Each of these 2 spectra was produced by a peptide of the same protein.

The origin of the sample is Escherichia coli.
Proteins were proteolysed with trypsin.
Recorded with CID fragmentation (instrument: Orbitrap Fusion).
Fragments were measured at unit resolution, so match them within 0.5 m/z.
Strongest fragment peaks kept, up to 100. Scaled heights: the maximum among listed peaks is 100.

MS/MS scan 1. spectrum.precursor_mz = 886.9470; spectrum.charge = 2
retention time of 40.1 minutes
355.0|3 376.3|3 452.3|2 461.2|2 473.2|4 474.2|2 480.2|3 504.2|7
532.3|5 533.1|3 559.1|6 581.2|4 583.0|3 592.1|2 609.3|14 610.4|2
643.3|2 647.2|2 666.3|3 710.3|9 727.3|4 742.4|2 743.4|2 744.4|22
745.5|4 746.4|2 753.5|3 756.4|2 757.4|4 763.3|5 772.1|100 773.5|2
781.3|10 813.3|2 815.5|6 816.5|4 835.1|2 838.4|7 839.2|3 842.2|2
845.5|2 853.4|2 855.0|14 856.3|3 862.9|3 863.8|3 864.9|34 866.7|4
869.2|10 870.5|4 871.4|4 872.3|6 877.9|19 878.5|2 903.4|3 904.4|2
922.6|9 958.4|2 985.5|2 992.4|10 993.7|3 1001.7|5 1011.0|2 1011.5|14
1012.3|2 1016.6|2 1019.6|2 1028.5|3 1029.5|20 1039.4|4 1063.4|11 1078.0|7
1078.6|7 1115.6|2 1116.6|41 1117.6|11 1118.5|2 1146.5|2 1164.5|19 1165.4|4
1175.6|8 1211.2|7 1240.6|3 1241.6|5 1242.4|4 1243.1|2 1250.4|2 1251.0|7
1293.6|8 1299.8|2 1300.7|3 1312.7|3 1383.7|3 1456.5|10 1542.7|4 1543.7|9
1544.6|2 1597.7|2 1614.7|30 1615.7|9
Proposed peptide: (+229.16)-SYETATFPWAASGR
Match confidence: 0.99
Annotation:
452.3  a2
461.2  y5
480.2  b2
532.3  y10(2+)
581.2  a3
609.3  b3
610.4  b3 iso1
647.2  y6
710.3  b4
727.3  y7-17
744.4  y7
745.5  y7 iso1
763.3  b5-18
781.3  b5
877.9  prec-18(2+)
992.4  y9
1011.5  b7-18
1012.3  b7-18 iso1
1029.5  b7
1063.4  y10
1146.5  y11-18
1164.5  y11
1165.4  y11 iso1
1293.6  y12
1312.7  b9
1383.7  b10
1456.5  y13

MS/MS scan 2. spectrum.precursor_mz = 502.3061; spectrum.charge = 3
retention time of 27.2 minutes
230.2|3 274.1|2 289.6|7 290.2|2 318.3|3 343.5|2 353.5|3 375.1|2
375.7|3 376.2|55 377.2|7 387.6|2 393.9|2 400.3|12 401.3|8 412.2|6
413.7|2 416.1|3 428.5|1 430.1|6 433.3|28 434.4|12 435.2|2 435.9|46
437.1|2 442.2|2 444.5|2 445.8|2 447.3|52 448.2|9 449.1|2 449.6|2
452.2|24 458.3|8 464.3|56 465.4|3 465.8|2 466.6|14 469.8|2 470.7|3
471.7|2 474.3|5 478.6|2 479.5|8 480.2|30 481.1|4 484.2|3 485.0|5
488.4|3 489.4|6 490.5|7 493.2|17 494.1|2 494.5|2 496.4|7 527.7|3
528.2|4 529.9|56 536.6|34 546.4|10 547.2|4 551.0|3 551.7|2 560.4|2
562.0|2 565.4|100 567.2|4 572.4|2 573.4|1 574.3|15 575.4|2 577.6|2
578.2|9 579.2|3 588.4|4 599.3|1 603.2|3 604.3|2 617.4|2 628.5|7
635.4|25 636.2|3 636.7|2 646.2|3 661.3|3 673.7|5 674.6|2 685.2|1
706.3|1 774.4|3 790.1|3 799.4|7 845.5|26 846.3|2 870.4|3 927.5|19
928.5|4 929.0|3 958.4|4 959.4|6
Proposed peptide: (+229.16)-QLTGGLAGMAK(+229.16)
Match confidence: 0.99
Annotation:
376.2  y1
377.2  y1 iso1
400.3  b6(2+)
435.9  b7(2+)
447.3  y2
448.2  y2 iso1
464.3  b8(2+)
529.9  b9(2+)
565.4  b10(2+)
574.3  y10(2+)
578.2  y3
579.2  y3 iso1
635.4  y4
636.2  y4 iso1
799.4  b6
870.4  b7
927.5  b8
928.5  b8 iso1

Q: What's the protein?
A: Dihydrolipoyl dehydrogenase (lpdA, P0A9P2).

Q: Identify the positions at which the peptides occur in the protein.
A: QLTGGLAGMAK (96-106), SYETATFPWAASGR (373-386).

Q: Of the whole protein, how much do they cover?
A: They cover 25 of 474 residues (5%).